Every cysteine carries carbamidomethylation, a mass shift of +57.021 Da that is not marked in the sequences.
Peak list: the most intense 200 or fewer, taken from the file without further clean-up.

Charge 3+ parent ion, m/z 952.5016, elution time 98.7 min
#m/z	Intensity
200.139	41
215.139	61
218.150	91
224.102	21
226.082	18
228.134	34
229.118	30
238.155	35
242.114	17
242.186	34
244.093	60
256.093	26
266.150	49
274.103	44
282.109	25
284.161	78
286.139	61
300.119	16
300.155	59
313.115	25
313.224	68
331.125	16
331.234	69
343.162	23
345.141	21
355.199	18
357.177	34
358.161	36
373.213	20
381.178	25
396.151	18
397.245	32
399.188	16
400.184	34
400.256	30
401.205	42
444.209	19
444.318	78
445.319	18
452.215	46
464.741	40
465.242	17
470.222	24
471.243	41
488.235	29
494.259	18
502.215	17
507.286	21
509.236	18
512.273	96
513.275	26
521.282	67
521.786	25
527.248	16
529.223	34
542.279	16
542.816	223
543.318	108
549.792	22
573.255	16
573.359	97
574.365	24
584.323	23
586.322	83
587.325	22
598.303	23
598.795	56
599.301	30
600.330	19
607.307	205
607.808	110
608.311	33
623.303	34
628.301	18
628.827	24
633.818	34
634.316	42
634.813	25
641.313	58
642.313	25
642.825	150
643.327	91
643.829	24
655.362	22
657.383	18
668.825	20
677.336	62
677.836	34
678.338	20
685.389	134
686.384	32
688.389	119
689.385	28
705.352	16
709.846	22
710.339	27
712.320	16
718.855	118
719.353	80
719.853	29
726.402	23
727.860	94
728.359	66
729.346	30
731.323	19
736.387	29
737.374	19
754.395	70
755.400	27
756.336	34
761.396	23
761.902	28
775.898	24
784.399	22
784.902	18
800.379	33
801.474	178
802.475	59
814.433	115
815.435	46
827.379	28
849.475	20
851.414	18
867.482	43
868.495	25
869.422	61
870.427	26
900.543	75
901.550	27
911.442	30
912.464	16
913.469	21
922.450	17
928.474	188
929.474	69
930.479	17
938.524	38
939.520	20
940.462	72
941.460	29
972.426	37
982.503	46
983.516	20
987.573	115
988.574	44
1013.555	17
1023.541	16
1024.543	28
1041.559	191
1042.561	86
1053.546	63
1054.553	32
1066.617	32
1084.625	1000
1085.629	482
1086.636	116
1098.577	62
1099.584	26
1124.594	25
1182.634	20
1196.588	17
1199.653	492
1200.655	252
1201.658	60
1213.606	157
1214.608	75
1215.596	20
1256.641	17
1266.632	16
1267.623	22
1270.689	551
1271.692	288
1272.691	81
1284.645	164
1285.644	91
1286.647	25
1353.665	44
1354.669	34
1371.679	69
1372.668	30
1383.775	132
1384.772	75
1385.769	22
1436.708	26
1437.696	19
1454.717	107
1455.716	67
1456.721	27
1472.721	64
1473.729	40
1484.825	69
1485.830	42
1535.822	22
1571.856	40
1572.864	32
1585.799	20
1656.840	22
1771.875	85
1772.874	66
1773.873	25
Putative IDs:
- KIASGEVENLGDASTLADPSVLDELLAK	0.99
PTMs: none | Precursor mass error: +0.6 ppm | Matched intensity: 82% | Bond coverage: 24 of 27 | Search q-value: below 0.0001 | Protein: Acetyl-coenzyme A synthetase (acsA, Q1D030) | Location: 619-646 | Protein's organism: Myxococcus xanthus | Observed mass: 2854.483 Da | Residues the ladder does not order: K1-I2, G5-E6, A27-K28
Annotated peaks:
mz,ion
218.15,y2
331.23,y3
444.32,y4
573.36,y5
688.39,y6
801.47,y7
900.54,y8
987.57,y9
1084.63,y10
542.82,y10++
1199.65,y11
600.33,y11++
1270.69,y12
1383.78,y13
1484.83,y14
1571.86,y15
242.19,b2
313.22,b3
400.26,b4
586.32,b6
685.39,b7
814.43,b8
928.47,b9
464.74,b9++
1041.56,b10
521.28,b10++
1098.58,b11
549.79,b11++
1213.61,b12
607.31,b12++
1284.65,b13
642.83,b13++
1371.68,b14
1472.72,b15
1585.80,b16
1656.84,b17
1771.88,b18
200.14,y2-H2O
1066.62,y10-H2O
1182.63,y11-NH3
911.44,b9-NH3
1023.54,b10-H2O
512.27,b10-H2O++
1196.59,b12-NH3
598.30,b12-H2O++
598.80,b12-NH3++
1266.63,b13-H2O
1267.62,b13-NH3
633.82,b13-H2O++
634.32,b13-NH3++
1353.67,b14-H2O
677.34,b14-H2O++
1454.72,b15-H2O
727.86,b15-H2O++
784.40,b16-H2O++
1256.64,a13
215.14,int TL
226.08,int EN-H2O
228.13,int NL
229.12,int EV
244.09,int EN
256.09,int SGE-H2O
266.15,int PSV-H2O
274.10,int SGE
282.11,int DPS-H2O
284.16,int PSV
286.14,int GEV
300.12,int DPS
300.16,int LAD
331.13,int GDAS
343.16,int VEN
345.14,int ASGE
357.18,int ENL
358.16,int EVE
397.25,int PSVL
399.19,int DPSV
400.18,int NLGD
401.21,int TLAD
471.24,int LDEL
641.31,int PSVLDE
445.32,y4 isotope
465.24,b9++ isotope
521.79,b10++ isotope
543.32,y10++ isotope
574.37,y5 isotope
587.33,b6 isotope
599.30,b12-NH3++ isotope
607.81,b12++ isotope
608.31,b12++ 2nd isotope
634.81,b13-NH3++ isotope
642.31,int PSVLDE isotope
643.33,b13++ isotope
643.83,b13++ 2nd isotope
677.84,b14-H2O++ isotope
678.34,b14-H2O++ 2nd isotope
728.36,b15-H2O++ isotope
784.90,b16-H2O++ isotope
802.48,y7 isotope
815.44,b8 isotope
901.55,y8 isotope
929.47,b9 isotope
930.48,b9 2nd isotope
988.57,y9 isotope
1042.56,b10 isotope
1085.63,y10 isotope
1086.64,y10 2nd isotope
1099.58,b11 isotope
1200.66,y11 isotope
1201.66,y11 2nd isotope
1214.61,b12 isotope
1271.69,y12 isotope
1272.69,y12 2nd isotope
1285.64,b13 isotope
1286.65,b13 2nd isotope
1354.67,b14-H2O isotope
1384.77,y13 isotope
1385.77,y13 2nd isotope
1455.72,b15-H2O isotope
1456.72,b15-H2O 2nd isotope
1473.73,b15 isotope
1485.83,y14 isotope
1572.86,y15 isotope
1772.87,b18 isotope
1773.87,b18 2nd isotope

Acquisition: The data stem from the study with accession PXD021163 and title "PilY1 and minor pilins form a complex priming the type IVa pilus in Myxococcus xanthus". organism=Myxococcus xanthus DK 1622. Experimental condition: strain: DK1622 derivative. Protease for the digest: trypsin. What were the spectra measured on? Q Exactive.